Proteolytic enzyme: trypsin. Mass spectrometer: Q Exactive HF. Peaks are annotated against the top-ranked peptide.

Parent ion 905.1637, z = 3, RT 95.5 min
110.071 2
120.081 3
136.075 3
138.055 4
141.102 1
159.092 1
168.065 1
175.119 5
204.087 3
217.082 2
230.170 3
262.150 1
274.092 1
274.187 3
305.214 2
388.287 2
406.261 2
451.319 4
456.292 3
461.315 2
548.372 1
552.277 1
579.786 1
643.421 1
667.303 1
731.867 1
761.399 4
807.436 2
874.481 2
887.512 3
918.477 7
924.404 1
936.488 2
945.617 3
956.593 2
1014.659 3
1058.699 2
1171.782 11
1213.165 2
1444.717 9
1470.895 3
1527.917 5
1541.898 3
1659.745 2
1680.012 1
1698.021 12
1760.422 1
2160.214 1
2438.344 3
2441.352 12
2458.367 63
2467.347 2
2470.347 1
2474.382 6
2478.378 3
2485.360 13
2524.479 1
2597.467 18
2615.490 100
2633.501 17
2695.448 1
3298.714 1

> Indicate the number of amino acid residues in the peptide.
19 amino acid residues.

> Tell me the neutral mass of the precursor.
Take the m/z, subtract 1.00728, multiply what remains by 3, and you get 2712.469 Da.

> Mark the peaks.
{"175.119": "y1", "456.292": "y4", "945.617": "y6", "1058.699": "y7", "1171.782": "y8", "1470.895": "y11", "1527.917": "y12", "1698.021": "y14", "461.315": "b1", "1680.012": "y14-H2O", "643.421": "b3-H3PO4", "918.477": "b5-H3PO4", "1444.717": "b11-H3PO4", "2160.214": "b15-H3PO4", "305.214": "intact tag"}

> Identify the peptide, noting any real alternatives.
#1 (+304.21)-RLS(+79.97)C(+57.02)DGLGPSDLLGK(+304.21)PLAR: 0.99